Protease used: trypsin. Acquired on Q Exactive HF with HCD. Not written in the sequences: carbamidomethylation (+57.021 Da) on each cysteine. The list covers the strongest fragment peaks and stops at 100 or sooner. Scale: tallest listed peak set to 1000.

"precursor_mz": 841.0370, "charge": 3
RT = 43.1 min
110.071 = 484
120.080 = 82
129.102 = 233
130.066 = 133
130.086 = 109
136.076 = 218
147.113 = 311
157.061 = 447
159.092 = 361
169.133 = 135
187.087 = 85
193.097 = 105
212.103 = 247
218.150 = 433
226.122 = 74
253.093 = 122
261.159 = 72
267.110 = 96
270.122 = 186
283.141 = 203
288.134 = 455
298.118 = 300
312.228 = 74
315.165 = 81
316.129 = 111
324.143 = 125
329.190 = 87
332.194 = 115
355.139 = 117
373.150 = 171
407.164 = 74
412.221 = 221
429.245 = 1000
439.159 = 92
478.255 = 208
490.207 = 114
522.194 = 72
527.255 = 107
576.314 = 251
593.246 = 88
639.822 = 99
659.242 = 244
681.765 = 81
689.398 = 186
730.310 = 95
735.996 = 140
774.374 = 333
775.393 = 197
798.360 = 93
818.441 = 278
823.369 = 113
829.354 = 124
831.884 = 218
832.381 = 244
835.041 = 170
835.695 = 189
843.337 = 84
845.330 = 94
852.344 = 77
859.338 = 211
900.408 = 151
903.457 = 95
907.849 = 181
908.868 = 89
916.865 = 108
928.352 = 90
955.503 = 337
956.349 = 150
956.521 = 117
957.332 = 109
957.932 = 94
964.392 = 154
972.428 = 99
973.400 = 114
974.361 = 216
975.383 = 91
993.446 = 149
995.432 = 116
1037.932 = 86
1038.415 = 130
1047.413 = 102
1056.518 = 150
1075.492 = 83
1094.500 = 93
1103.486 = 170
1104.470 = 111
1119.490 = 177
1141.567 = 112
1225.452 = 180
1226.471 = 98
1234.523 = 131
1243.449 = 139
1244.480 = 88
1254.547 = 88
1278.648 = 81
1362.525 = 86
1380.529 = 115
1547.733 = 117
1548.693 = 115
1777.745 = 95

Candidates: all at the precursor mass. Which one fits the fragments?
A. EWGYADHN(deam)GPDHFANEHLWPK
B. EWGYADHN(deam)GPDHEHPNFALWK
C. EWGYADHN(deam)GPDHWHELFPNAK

Answer C: EWGYADHN(deam)GPDHWHELFPNAK.

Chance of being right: 98%
Fragment matches: immonium H = 110.071 | immonium F = 120.080 | y1-H2O = 129.102 | y1-NH3 = 130.086 | immonium Y = 136.076 | y1 = 147.113 | immonium W = 159.092 | int PN = 212.103 | y2 = 218.150 | int DH = 253.093 | int LF = 261.159 | int HE = 267.110 | int PNA = 283.141 | a2 = 288.134 | b2-H2O = 298.118 | y3-NH3 = 315.165 | b2 = 316.129 | int HW = 324.143 | y3 = 332.194 | b3-H2O = 355.139 | b3 = 373.150 | int HN(deam)GP = 407.164 | y4-NH3 = 412.221 | y4 = 429.245 | int ADHN(deam) = 439.159 | y8++ = 478.255 | y5 = 576.314 | y10++ = 639.822 | b12-H2O++ = 681.765 | y6 = 689.398 | y19+++ = 735.996 | y13++ = 774.374 | y7 = 818.441 | y14-NH3++ = 823.369 | y14++ = 831.884 | y14++ M+1 = 832.381 | precursor-H2O+++ = 835.041 | b14-H2O++ = 843.337 | b14++ = 852.344 | b7 = 859.338 | y15++ = 900.408 | b15-H2O++ = 907.849 | b15++ = 916.865 | y8 = 955.503 | b8-H2O = 956.349 | b8-NH3 = 957.332 | y16++ = 957.932 | b16-H2O++ = 964.392 | b16++ = 973.400 | b8 = 974.361 | y17++ = 993.446 | b17-H2O++ = 1037.932 | b17-NH3++ = 1038.415 | y19-H2O++ = 1094.500 | y19++ = 1103.486 | y9 = 1141.567 | b11-H2O = 1225.452 | b11 = 1243.449 | y10 = 1278.648 | b12-H2O = 1362.525 | b12 = 1380.529 | y13 = 1547.733